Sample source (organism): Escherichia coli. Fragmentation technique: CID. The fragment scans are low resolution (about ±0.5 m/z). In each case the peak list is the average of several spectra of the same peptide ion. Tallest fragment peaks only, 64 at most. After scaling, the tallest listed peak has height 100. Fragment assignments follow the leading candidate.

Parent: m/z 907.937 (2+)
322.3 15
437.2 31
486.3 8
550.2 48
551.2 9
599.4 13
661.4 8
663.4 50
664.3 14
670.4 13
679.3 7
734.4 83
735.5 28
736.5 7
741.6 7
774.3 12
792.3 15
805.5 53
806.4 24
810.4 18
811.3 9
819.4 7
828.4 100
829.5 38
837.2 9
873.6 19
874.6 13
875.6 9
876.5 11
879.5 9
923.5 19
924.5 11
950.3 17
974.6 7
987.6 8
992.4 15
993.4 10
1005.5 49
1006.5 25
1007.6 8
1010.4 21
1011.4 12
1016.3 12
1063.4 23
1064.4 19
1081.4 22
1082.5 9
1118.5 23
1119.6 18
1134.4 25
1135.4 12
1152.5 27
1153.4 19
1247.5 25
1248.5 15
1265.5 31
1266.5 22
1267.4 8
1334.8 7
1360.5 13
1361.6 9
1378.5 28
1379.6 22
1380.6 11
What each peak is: 437.2: y3, 550.2: y4, 663.4: y5, 734.4: y6, 805.5: y7, 1005.5: y9, 1118.5: y10, 1334.8: y12, 879.5: y15 2+, 810.4: b7, 923.5: b8, 1010.4: b9, 1081.4: b10, 1152.5: b11, 1265.5: b12, 1378.5: b13, 987.6: y9-H2O, 679.3: b6-H2O, 792.3: b7-H2O, 992.4: b9-H2O, 1063.4: b10-H2O, 1134.4: b11-H2O, 1360.5: b13-H2O, 1247.5: y11 or b12-H2O, 551.2: y4 13C, 664.3: y5 13C, 735.5: y6 13C, 806.4: y7 13C, 811.3: b7 13C, 924.5: b8 13C, 993.4: b9-H2O 13C, 1006.5: y9 13C, 1011.4: b9 13C, 1064.4: b10-H2O 13C, 1082.5: b10 13C, 1119.6: y10 13C, 1135.4: b11-H2O 13C, 1153.4: b11 13C, 1266.5: b12 13C, 1361.6: b13-H2O 13C, 1379.6: b13 13C
Proposed peptide: GYEMSELLSAALLDM[Oxidation]R (0.99)
Modified residues: oxidation on M15 | Elemental formula: C77H127N19O27S2 | Intensity explained: 72% | Cleavages seen: 10 of 15 | Source protein: Dipeptidyl carboxypeptidase (dcp, P24171) | Protein positions: 545-560